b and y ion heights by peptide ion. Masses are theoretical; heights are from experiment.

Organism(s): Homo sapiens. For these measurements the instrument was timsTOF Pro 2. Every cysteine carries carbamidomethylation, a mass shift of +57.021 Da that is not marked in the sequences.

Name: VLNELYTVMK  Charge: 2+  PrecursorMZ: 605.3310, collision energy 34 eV
478.27 Th / 81 [y4];
754.42 Th / 100 [y6];
883.46 Th / 100 [y7];
932.51 Th / 61 [b8];
997.50 Th / 87 [y8];
1110.59 Th / 34 [y9]

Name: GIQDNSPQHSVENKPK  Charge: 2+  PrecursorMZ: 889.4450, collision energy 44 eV
486.30 Th / 61 [y4];
615.27 Th / 100 [b6];
615.35 Th / 55 [y5];
714.41 Th / 58 [y6];
801.45 Th / 89 [y7];
938.51 Th / 53 [y8];
1163.62 Th / 32 [y10];
1292.59 Th / 60 [b12]

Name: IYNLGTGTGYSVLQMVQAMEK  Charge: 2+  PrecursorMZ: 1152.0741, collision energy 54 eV
391.20 Th / 77 [b3];
478.23 Th / 48 [y4];
606.29 Th / 100 [y5];
705.36 Th / 28 [y6];
836.40 Th / 28 [y7];
964.46 Th / 37 [y8];
1077.54 Th / 63 [y9];
1226.61 Th / 31 [b12];
1263.64 Th / 28 [y11]

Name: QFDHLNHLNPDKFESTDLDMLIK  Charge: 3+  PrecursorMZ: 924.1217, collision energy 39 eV
720.38 Th / 86 [y12^2];
732.43 Th / 88 [y6];
826.42 Th / 81 [y14^2];
847.46 Th / 100 [y7];
892.41 Th / 82 [b7];
1119.53 Th / 75 [b9];
1122.07 Th / 94 [y19^2];
1199.54 Th / 98 [b20^2];
1311.65 Th / 51 [y11];
1312.63 Th / 59 [b22^2]

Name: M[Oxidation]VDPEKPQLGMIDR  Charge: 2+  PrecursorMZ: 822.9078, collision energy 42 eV
362.14 Th / 38 [b3];
534.27 Th / 29 [y4];
588.23 Th / 58 [b5];
704.38 Th / 23 [y6];
716.33 Th / 24 [b6];
832.43 Th / 18 [y7];
929.49 Th / 100 [y8];
1057.58 Th / 18 [y9];
1186.62 Th / 32 [y10];
1283.68 Th / 19 [y11];
1470.70 Th / 26 [b13]

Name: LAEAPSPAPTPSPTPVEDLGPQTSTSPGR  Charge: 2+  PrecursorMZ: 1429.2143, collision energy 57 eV
517.27 Th / 100 [y5];
705.35 Th / 65 [y7];
737.38 Th / 41 [b8];
833.41 Th / 46 [y8];
935.48 Th / 41 [b10];
987.49 Th / 48 [y10];
1100.57 Th / 21 [y11];
1119.57 Th / 32 [b12];
1540.76 Th / 31 [y15]

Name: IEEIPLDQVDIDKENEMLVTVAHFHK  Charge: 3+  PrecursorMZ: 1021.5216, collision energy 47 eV
243.13 Th / 52 [b2];
372.18 Th / 100 [b3];
485.26 Th / 37 [b4];
568.30 Th / 57 [y4];
582.31 Th / 95 [b5];
591.83 Th / 55 [y10^2];
639.34 Th / 39 [y5];
738.40 Th / 67 [y6];
810.42 Th / 65 [b7];
839.45 Th / 45 [y7];
841.94 Th / 48 [y14^2];
876.44 Th / 31 [b15^2];
899.45 Th / 66 [y15^2];
938.48 Th / 57 [b8];
938.52 Th / 74 [y8];
955.99 Th / 44 [y16^2];
1127.07 Th / 28 [y19^2];
1152.58 Th / 36 [b10];
1182.65 Th / 7 [y10];
1184.58 Th / 56 [y20^2];
1212.61 Th / 25 [b21^2];
1241.13 Th / 59 [y21^2];
1289.65 Th / 76 [y22^2];
1410.72 Th / 35 [y24^2]

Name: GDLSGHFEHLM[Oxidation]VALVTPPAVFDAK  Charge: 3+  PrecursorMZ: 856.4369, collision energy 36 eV
333.18 Th / 82 [y3];
373.17 Th / 75 [b4];
480.25 Th / 49 [y4];
547.26 Th / 87 [b10^2];
567.25 Th / 18 [b6];
579.33 Th / 55 [y11^2];
620.77 Th / 70 [b11^2];
670.31 Th / 70 [b12^2];
705.83 Th / 11 [b13^2];
747.40 Th / 30 [y7];
811.90 Th / 58 [b15^2];
844.46 Th / 33 [y8];
862.43 Th / 100 [b16^2];
945.50 Th / 42 [y9];
1044.57 Th / 55 [y10];
1141.59 Th / 73 [y21^2];
1410.65 Th / 33 [b13]

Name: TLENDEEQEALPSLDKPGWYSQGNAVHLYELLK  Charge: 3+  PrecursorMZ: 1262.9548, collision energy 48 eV
702.29 Th / 55 [b6];
736.40 Th / 100 [y13^2];
817.93 Th / 91 [y14^2];
1159.47 Th / 41 [b10];
1272.56 Th / 58 [b11];
1384.76 Th / 35 [y12];
1607.81 Th / 31 [y28^2]

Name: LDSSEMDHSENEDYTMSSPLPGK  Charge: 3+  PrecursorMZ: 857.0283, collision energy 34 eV
301.19 Th / 94 [y3];
511.32 Th / 58 [y5];
685.39 Th / 67 [y7];
745.27 Th / 100 [b13^2];
877.33 Th / 94 [b15^2];
917.48 Th / 65 [y9];
1019.43 Th / 44 [y18^2];
1080.54 Th / 31 [y10];
1134.95 Th / 53 [b20^2];
1489.54 Th / 35 [b13];
1652.60 Th / 94 [b14]